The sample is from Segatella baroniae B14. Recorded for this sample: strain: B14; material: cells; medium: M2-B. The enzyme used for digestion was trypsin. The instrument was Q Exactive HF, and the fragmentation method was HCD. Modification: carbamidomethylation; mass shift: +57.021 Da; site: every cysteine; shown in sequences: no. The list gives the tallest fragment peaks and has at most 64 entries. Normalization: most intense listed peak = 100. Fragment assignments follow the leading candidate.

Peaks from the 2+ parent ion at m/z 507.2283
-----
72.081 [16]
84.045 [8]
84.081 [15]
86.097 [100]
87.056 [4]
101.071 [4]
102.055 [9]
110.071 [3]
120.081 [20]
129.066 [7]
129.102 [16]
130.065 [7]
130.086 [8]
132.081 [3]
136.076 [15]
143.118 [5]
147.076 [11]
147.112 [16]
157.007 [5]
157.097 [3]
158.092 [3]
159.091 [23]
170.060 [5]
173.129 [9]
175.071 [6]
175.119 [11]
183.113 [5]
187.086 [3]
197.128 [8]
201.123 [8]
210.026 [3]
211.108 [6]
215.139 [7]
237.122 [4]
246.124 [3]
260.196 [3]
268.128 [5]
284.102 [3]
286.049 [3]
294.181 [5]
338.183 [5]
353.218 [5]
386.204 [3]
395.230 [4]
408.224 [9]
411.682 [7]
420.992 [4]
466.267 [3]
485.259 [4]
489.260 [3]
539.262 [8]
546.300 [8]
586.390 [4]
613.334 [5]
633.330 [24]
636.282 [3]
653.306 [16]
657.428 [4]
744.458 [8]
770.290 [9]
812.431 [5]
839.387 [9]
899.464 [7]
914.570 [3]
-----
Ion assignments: y1 +K 147.112 | y2 +F 294.181 | y4 +GG 408.224 | y5 +M 539.262 | y6 +N 653.306 | y7 +W 839.387 | b2 +SS 175.071 | y1-18 129.102 | y1-17 130.086 | y6-17 636.282 | y7-17^2+ 411.682 | a2 147.076 | imm. K-17 84.081 | imm. N 87.056 | imm. F 120.081 | imm. W 159.091
Proposed sequence: SSWNMGGFK
Confidence: 0.99
Other possibilities: none
Molecular formula: C45H64N12O13S
Bonds covered: 6 of 8
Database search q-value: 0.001
Species: Segatella baroniae